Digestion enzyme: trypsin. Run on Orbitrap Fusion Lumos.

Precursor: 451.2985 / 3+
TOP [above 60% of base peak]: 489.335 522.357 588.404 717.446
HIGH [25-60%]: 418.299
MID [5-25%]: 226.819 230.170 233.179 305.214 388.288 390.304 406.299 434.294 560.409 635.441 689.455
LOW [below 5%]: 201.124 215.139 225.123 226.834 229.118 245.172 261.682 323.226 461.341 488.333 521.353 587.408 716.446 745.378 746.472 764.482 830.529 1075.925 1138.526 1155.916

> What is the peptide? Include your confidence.
[+304.2071]-LAVELAK[+304.2071] (prob. 0.95)

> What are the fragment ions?
201.12,internal VE-CO
229.12,internal VE
261.68,y2++
305.21,intact tag
390.30,a1
418.30,b1
434.29,y1-NH3
461.34,a2
489.34,b2
522.36,y2
560.41,a3
588.40,b3
635.44,y3
689.46,a4
717.45,b4
746.47,y4-H2O
764.48,y4
830.53,b5

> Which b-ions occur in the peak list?
b1, b2, b3, b4 and b5.

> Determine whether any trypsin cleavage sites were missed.
Count: 0.

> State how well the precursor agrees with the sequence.
Expected m/z 451.2983; deviation +0.4 ppm.